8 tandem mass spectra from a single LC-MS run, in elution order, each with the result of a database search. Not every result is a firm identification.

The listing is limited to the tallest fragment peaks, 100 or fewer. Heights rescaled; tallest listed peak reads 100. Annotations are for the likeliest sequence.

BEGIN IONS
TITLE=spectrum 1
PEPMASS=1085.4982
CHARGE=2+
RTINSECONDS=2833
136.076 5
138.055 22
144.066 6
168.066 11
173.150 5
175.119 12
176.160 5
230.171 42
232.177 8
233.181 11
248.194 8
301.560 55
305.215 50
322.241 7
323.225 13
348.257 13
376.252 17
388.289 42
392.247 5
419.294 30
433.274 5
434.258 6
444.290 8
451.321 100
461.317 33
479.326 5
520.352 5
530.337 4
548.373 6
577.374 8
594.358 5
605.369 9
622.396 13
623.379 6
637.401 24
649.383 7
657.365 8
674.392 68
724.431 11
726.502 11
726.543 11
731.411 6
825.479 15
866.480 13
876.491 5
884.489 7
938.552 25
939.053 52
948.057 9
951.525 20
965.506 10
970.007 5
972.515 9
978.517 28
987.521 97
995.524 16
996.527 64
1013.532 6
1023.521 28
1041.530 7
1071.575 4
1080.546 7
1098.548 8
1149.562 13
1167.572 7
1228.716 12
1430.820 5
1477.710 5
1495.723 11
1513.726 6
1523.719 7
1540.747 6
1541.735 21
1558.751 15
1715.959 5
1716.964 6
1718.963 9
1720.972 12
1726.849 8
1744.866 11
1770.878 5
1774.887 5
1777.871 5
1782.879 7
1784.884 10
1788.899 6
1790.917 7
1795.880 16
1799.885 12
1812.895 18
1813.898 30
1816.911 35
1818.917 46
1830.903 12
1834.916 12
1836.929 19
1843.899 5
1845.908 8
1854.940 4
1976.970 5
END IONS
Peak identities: 451.321 [y1] | 637.401 [y2] | 724.431 [y3] | 825.479 [y4] | 461.317 [b1] | 605.369 [b3] | 951.525 [y6-H3PO4] | 530.337 [b2-H2O] | 674.392 [b4-H3PO4] | 731.411 [b5-H3PO4] | 1023.521 [b7-H3PO4] | 1080.546 [b8-H3PO4] | 520.352 [a2] | 577.374 [a3] | 136.076 [imm. Y] | 305.215 [cleaved tag]
Putative IDs:
1) [TMTpro]-RSGS[Phospho]GYEGS[Phospho]TSWK[TMTpro] 0.75
2) [TMTpro]-RSGS[Phospho]GYEGST[Phospho]SWK[TMTpro] 0.10
3) [TMTpro]-RS[Phospho]GSGYEGS[Phospho]TSWK[TMTpro] 0.05

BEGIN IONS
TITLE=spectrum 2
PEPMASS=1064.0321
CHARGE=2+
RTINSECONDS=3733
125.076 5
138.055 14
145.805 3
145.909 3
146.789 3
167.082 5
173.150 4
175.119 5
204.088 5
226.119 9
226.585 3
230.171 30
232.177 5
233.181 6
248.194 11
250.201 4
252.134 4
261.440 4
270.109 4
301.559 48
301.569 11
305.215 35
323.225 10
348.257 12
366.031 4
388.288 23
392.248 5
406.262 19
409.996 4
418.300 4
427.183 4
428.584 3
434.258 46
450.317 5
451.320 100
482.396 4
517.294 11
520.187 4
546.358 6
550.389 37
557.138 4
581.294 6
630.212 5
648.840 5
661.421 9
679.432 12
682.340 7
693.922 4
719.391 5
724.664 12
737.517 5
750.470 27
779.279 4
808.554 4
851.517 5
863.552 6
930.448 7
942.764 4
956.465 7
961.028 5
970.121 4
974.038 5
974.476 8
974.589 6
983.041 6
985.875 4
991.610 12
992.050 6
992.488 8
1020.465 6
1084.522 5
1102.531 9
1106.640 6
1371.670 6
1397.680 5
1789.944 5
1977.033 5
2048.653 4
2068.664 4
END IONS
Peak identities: 451.320 [y1] | 550.389 [y2] | 679.432 [y3] | 750.470 [y4] | 863.552 [y5] | 991.610 [y6] | 1106.640 [y7] | 434.258 [b1] | 581.294 [b2] | 682.340 [b3] | 661.421 [y3-H2O] | 974.589 [y6-NH3] | 517.294 [b2-CH4SO] | 406.262 [a1] | 305.215 [cleaved tag]
Putative IDs:
1) [TMTpro]-EM[Oxidation]TT[Phospho]SADQIAEVK[TMTpro] 0.55
2) [TMTpro]-EM[Oxidation]TTS[Phospho]ADQIAEVK[TMTpro] 0.40

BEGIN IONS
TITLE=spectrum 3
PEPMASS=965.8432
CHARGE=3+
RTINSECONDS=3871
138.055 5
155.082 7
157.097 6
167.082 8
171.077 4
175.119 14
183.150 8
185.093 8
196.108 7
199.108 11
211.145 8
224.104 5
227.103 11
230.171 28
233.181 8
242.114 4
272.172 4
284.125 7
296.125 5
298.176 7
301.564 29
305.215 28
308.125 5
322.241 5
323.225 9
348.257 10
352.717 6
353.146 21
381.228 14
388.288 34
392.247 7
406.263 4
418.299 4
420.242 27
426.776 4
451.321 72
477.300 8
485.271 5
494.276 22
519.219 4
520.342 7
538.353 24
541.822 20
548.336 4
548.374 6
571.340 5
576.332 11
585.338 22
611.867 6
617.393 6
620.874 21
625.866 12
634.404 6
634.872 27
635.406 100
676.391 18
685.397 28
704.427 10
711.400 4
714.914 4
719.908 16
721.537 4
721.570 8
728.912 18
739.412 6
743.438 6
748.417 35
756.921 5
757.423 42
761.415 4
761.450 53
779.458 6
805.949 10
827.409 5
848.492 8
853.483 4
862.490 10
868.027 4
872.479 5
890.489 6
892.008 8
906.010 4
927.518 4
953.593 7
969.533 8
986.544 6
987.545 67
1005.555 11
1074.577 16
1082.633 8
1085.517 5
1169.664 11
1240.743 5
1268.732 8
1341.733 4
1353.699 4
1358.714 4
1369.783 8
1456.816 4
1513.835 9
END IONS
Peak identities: 451.321 [y1] | 538.353 [y2] | 635.406 [y3] | 1085.517 [y7] | 420.242 [b1] | 426.776 [b2++] | 953.593 [b3] | 477.300 [b3++] | 1082.633 [b4] | 541.822 [b4++] | 1169.664 [b5] | 585.338 [b5++] | 1268.732 [b6] | 634.872 [b6++] | 1369.783 [b7] | 685.397 [b7++] | 1456.816 [b8] | 728.912 [b8++] | 1513.835 [b9] | 757.423 [b9++] | 805.949 [b10++] | 862.490 [b11++] | 906.010 [b12++] | 520.342 [y2-H2O] | 617.393 [y3-H2O] | 704.427 [y4-H3PO4] | 352.717 [y4-H3PO4++] | 761.450 [y5-H3PO4] | 381.228 [y5-H3PO4++] | 890.489 [y6-H3PO4] | 987.545 [y7-H3PO4] | 494.276 [y7-H3PO4++] | 1074.577 [y8-H3PO4] | 1341.733 [y11-H3PO4] | 576.332 [b5-H2O++] | 625.866 [b6-H2O++] | 676.391 [b7-H2O++] | 719.908 [b8-H2O++] | 748.417 [b9-H2O++] | 853.483 [b11-H2O++] | 392.247 [a1] | 1240.743 [a6] | 155.082 [internal GP] | 157.097 [internal SP-CO] | 167.082 [internal SP-H2O] | 183.150 [internal PL-CO] | 185.093 [internal SP] | 199.108 [internal PE-CO] | 211.145 [internal PL] | 224.104 [internal SGP-H2O] | 227.103 [internal PE] | 242.114 [internal SGP] | 284.125 [internal PEG] | 298.176 [internal PLS] | 305.215 [cleaved tag]
Putative IDs:
1) [TMTpro]-DK[TMTpro]TESVTSGPLSPEGS[Phospho]PSK[TMTpro] 0.99

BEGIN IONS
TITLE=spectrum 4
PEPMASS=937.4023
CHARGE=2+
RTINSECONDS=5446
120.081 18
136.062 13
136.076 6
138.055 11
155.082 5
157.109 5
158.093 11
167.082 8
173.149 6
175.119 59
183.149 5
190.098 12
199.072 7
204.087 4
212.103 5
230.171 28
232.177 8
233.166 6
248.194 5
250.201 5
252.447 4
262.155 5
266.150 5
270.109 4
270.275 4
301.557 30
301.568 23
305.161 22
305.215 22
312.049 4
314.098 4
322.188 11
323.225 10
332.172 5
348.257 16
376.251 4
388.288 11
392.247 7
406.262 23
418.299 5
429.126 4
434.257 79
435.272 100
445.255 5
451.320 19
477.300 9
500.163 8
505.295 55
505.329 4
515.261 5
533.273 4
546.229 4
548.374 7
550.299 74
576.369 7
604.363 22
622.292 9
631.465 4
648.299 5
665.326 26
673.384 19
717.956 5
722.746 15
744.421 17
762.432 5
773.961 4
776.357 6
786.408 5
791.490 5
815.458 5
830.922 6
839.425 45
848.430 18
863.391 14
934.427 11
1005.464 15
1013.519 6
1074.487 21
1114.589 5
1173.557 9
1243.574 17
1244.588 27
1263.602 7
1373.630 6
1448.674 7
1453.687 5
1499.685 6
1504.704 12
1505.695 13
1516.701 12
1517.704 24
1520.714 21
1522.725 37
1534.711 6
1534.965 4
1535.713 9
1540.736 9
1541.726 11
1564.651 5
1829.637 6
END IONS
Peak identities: 175.119 [y1] | 322.188 [y2] | 435.272 [y3] | 550.299 [y4] | 665.326 [y5] | 434.257 [b1] | 505.295 [b2] | 604.363 [b3] | 157.109 [y1-H2O] | 158.093 [y1-NH3] | 305.161 [y2-NH3] | 533.273 [y4-NH3] | 648.299 [y5-NH3] | 776.357 [y6-H2O] | 863.391 [y7-H3PO4] | 934.427 [y8-H3PO4] | 1005.464 [y9-H3PO4] | 673.384 [b4-H3PO4] | 744.421 [b5-H3PO4] | 815.458 [b6-H3PO4] | 406.262 [a1] | 477.300 [a2] | 576.369 [a3] | 120.081 [imm. F] | 305.215 [cleaved tag]
Putative IDs:
1) [TMTpro]-EAVS[Phospho]AAS[Phospho]EDDIFR 0.99

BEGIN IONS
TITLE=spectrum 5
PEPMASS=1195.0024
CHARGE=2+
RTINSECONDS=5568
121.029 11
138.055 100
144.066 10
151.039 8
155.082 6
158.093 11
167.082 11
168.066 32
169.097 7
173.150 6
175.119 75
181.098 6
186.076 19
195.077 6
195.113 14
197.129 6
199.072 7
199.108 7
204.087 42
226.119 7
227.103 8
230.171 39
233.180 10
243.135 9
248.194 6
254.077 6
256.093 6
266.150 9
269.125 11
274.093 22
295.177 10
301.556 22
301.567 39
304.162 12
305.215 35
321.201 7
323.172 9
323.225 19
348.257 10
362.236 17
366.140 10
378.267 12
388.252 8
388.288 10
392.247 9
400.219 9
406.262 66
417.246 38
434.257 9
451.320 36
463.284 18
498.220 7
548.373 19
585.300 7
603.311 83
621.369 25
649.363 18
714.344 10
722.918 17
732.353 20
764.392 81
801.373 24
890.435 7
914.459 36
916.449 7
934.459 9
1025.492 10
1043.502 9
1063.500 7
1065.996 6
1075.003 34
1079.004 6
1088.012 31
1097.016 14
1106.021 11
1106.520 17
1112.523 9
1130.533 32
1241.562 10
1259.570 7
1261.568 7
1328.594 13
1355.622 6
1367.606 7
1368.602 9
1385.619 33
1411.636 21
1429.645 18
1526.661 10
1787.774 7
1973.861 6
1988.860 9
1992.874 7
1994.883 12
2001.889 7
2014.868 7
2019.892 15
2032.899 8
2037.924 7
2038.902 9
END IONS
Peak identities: 175.119 [y1] | 304.162 [y2] | 417.246 [y3] | 603.311 [y5] | 732.353 [y6] | 406.262 [b1] | 463.284 [b2] | 649.363 [b3] | 764.392 [b4] | 158.093 [y1-NH3] | 400.219 [y3-NH3] | 585.300 [y5-H2O] | 714.344 [y6-H2O] | 801.373 [y7-H3PO4] | 914.459 [y8-H3PO4] | 1043.502 [y9-H3PO4] | 1130.533 [y10-H3PO4] | 1259.570 [y11-H3PO4] | 934.459 [b6-H3PO4] | 1063.500 [b7-H3PO4] | 378.267 [a1] | 621.369 [a3] | 305.215 [cleaved tag]
Putative IDs:
1) [TMTpro]-TGWDTS[Phospho]ESELS[Phospho]EGELER 0.55
2) [TMTpro]-TGWDT[Phospho]SESELS[Phospho]EGELER 0.35

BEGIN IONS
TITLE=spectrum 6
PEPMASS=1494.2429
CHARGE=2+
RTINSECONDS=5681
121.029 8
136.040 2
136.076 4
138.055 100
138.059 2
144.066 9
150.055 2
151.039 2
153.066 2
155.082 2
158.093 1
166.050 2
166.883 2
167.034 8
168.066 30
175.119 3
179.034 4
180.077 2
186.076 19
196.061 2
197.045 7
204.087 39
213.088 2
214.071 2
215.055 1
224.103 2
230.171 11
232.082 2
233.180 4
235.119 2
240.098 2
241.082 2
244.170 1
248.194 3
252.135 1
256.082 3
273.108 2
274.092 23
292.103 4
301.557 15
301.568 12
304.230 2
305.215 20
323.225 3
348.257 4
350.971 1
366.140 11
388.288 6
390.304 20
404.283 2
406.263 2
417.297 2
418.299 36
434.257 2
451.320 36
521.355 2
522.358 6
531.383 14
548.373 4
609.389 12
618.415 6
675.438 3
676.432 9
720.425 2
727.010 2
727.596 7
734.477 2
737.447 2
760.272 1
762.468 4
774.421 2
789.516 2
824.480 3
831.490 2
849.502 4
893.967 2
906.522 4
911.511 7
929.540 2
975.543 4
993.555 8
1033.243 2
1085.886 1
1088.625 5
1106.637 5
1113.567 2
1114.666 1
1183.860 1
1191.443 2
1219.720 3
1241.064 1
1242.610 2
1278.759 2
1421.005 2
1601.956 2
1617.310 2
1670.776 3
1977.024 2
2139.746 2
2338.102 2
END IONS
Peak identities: 451.320 [y1] | 522.358 [y2] | 609.389 [y3] | 737.447 [y4] | 824.480 [y5] | 911.511 [y6] | 1113.567 [y8] | 1242.610 [y9] | 418.299 [b1] | 531.383 [b2] | 618.415 [b3] | 675.438 [b4] | 762.468 [b5] | 849.502 [b6] | 906.522 [b7] | 993.555 [b8] | 1106.637 [b9] | 1219.720 [b10] | 720.425 [y4-NH3] | 1670.776 [y14-H3PO4] | 831.490 [b6-H2O] | 975.543 [b8-H2O] | 1088.625 [b9-H2O] | 390.304 [a1] | 734.477 [a5] | 305.215 [cleaved tag]
Putative IDs:
1) [TMTpro]-IISGSSGSLLSSGS[Phospho]QESDSSQSAK[TMTpro] 0.40
2) [TMTpro]-IISGSSGSLLS[Phospho]SGSQESDSSQSAK[TMTpro] 0.30
3) [TMTpro]-IISGSSGSLLSS[Phospho]GSQESDSSQSAK[TMTpro] 0.30

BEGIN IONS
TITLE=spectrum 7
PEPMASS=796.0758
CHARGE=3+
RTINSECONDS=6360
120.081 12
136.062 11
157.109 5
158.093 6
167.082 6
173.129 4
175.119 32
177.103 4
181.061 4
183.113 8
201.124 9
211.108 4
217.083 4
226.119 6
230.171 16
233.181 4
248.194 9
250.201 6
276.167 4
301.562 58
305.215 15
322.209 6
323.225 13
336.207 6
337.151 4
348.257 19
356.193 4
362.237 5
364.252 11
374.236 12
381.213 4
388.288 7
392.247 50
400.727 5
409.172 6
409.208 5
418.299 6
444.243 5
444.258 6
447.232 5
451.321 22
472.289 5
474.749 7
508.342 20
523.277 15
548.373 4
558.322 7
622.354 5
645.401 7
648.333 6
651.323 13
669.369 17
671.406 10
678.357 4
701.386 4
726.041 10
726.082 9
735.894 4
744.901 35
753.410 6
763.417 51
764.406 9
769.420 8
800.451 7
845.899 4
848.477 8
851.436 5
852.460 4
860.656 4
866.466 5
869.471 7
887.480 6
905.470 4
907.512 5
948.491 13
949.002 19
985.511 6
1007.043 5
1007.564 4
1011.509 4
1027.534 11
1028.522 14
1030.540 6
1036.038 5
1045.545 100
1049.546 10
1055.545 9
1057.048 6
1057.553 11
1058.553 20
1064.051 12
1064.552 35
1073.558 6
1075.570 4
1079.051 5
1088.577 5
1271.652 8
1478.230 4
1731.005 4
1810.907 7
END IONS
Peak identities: 175.119 [y1] | 276.167 [y2] | 447.232 [y4] | 651.323 [y6] | 764.406 [y7] | 851.436 [y8] | 948.491 [y9] | 474.749 [y9++] | 1045.545 [y10] | 523.277 [y10++] | 701.386 [y13++] | 744.901 [y14++] | 392.247 [b1] | 157.109 [y1-H2O] | 158.093 [y1-NH3] | 1027.534 [y10-H2O] | 1028.522 [y10-NH3] | 1271.652 [y12-NH3] | 735.894 [y14-H2O++] | 949.002 [y18-H3PO4++] | 558.322 [b3-H3PO4] | 671.406 [b4-H3PO4] | 800.451 [b5-H3PO4] | 887.480 [b6-H3PO4] | 622.354 [b9-H3PO4++] | 1007.043 [b17-H3PO4++] | 364.252 [a1] | 763.417 [prec-H3PO4+++] | 173.129 [internal SL-CO] | 183.113 [internal SL-H2O] | 201.124 [internal SL] | 217.083 [internal ES] | 444.258 [internal SLSR] | 120.081 [imm. F] | 305.215 [cleaved tag]
Putative IDs:
1) [TMTpro]-SPS[Phospho]LESLSRPPSLGFGNTR 0.95

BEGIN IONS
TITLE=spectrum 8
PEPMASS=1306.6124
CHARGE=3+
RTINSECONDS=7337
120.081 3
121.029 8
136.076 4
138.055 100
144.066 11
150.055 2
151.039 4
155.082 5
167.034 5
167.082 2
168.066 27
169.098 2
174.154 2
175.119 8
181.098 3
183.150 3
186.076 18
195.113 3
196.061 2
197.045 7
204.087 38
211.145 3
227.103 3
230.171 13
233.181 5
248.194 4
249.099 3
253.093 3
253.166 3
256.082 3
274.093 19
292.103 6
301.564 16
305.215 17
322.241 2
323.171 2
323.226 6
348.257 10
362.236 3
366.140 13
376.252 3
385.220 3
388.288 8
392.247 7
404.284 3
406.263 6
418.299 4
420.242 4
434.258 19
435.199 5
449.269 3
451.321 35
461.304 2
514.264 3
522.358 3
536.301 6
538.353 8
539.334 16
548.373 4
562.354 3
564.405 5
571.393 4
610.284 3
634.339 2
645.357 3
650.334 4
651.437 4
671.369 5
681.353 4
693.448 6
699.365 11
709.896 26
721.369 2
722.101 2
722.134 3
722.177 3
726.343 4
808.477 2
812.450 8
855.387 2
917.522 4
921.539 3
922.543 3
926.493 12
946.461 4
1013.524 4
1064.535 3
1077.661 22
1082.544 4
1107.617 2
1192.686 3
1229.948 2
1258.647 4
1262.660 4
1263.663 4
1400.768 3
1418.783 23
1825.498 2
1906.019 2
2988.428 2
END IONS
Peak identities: 451.321 [y1] | 564.405 [y2] | 693.448 [y3] | 808.477 [y4] | 1077.661 [y6] | 539.334 [y6++] | 1192.686 [y7] | 1418.783 [y9] | 709.896 [y9++] | 392.247 [b1] | 449.269 [b2] | 536.301 [b3] | 699.365 [b4] | 812.450 [b5] | 926.493 [b6] | 1013.524 [b7] | 1400.768 [y9-H2O] | 681.353 [b4-H2O] | 1082.544 [b8-H3PO4] | 671.369 [a4] | 385.220 [internal DIR] | 514.264 [internal EDIR] | 726.343 [internal PEDIRD] | 136.076 [imm. Y] | 305.215 [cleaved tag]
Putative IDs:
1) [TMTpro]-SGSYLNSS[Phospho]INS[Phospho]AWSEHSLDPEDIRDELK[TMTpro] 0.30
2) [TMTpro]-SGSYLNSS[Phospho]INSAWS[Phospho]EHSLDPEDIRDELK[TMTpro] 0.25
3) [TMTpro]-SGSYLNSS[Phospho]INSAWSEHS[Phospho]LDPEDIRDELK[TMTpro] 0.20
4) [TMTpro]-SGSYLNSSINS[Phospho]AWS[Phospho]EHSLDPEDIRDELK[TMTpro] 0.10
5) something unlisted 0.15

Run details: The sample was sourced from Mus musculus. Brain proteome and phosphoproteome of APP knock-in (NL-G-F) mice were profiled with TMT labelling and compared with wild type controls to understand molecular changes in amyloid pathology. Experimental condition: material: brain. Protease: trypsin. Fragmentation was carried out by HCD, with Q Exactive HF as the instrument.